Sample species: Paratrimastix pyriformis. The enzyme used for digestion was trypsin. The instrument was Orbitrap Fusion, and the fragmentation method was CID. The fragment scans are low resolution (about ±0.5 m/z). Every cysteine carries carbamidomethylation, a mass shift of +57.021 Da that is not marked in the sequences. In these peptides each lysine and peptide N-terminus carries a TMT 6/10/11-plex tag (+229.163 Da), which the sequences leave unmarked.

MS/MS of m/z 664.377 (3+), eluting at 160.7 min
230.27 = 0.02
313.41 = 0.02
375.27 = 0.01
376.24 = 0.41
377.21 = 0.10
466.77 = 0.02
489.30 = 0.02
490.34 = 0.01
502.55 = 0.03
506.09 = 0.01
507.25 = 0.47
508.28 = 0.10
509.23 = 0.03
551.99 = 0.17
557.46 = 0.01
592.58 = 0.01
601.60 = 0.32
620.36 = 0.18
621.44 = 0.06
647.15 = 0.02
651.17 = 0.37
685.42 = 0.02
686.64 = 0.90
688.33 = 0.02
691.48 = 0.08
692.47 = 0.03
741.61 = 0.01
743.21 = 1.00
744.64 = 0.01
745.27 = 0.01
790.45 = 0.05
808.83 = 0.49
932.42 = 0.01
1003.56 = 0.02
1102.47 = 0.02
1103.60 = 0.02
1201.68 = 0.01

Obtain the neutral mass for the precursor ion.
The m/z less the proton mass (1.00728), all multiplied by 3, is 1990.109 Da.

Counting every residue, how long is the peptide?
Peptide length = 14 residues.

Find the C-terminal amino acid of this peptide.
That is lysine (K).

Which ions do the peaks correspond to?
y1 at 376.24; y2 at 507.25; y3 at 620.36; y4 at 691.48; y5 at 790.45; b4 at 688.33; b6 at 932.42; b7++ at 502.55; b8 at 1102.47; b8++ at 551.99; b9++ at 601.60; b10++ at 651.17; b11++ at 686.64; b12++ at 743.21; b13++ at 808.83; y2-H2O at 489.30; y1 isotope at 377.21; y2 isotope at 508.28; y3 isotope at 621.44; y4 isotope at 692.47

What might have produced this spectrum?
MPVMEDAVVVALMK
Reliability: 0.99